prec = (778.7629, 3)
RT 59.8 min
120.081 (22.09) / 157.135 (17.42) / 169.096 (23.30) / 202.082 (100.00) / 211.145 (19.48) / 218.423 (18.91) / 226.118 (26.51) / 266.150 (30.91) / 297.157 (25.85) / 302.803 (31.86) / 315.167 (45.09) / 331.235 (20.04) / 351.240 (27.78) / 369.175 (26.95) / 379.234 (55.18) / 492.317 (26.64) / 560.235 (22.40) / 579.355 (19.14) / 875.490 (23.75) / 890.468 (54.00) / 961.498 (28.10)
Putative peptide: SNLAALPPAILSPQAPEFADALK
Chance of being right: 60%
Runners-up: none close
Annotated peaks: 120.081: F immonium | 169.096: internal-PA | 202.082: b2+ | 211.145: internal-LP | 226.118: internal-PQ | 266.150: internal-PPA | 297.157: b3-H2O+ | 315.167: b3+ | 331.235: y3+ | 369.175: b4-NH3+ | 379.234: internal-ALPP | 492.317: internal-PPAIL | 560.235: internal-PEFAD | 579.355: internal-PPAILS | 890.468: y8+ | 961.498: y9+

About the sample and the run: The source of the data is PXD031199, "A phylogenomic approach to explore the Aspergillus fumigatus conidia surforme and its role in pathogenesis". Experimental condition: material: conidial surface peptides (trypsin shaving); medium: potato dextrose agar. Protease for the digest: trypsin. Data were collected on Q Exactive HF.